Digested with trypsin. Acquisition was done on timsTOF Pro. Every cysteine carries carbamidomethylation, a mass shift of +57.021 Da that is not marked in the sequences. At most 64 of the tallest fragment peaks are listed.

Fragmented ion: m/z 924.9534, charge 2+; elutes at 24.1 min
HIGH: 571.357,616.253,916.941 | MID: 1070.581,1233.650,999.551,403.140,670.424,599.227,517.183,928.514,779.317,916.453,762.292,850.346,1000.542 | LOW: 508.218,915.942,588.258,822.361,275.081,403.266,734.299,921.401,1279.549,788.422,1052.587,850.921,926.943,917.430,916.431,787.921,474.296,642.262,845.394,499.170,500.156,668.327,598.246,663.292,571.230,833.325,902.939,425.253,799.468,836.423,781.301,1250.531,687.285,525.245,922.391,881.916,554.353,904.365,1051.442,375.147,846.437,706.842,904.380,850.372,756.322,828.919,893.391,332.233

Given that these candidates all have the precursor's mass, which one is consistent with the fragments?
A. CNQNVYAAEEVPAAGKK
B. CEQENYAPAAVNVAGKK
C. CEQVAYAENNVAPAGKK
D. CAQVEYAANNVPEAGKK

CNQNVYAAEEVPAAGKK, candidate A. Match counts for b and y ions: 18 for A, 2 for B, 5 for C and 4 for D.

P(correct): 0.99
Peak labels: [(332.233, "y(3)"), (403.266, "y(4)"), (474.296, "y(5)"), (571.357, "y(6)"), (670.424, "y(7)"), (799.468, "y(8)"), (928.514, "y(9)"), (999.551, "y(10)"), (1070.581, "y(11)"), (1233.650, "y(12)"), (787.921, "y(15) 2+"), (275.081, "b(2)"), (403.140, "b(3)"), (517.183, "b(4)"), (616.253, "b(5)"), (779.317, "b(6)"), (850.346, "b(7)"), (921.401, "b(8)"), (1052.587, "y(11)-H2O"), (836.423, "y(16)-NH3 2+"), (499.170, "b(4)-H2O"), (500.156, "b(4)-NH3"), (598.246, "b(5)-H2O"), (599.227, "b(5)-NH3"), (762.292, "b(6)-NH3"), (833.325, "b(7)-NH3"), (904.365, "b(8)-NH3"), (375.147, "a(3)"), (588.258, "a(5)"), (822.361, "a(7)"), (893.391, "a(8)"), (915.942, "parent-H2O 2+"), (916.431, "parent-NH3 2+"), (425.253, "int(PAAGK)"), (788.422, "y(15) 2+ 13C")]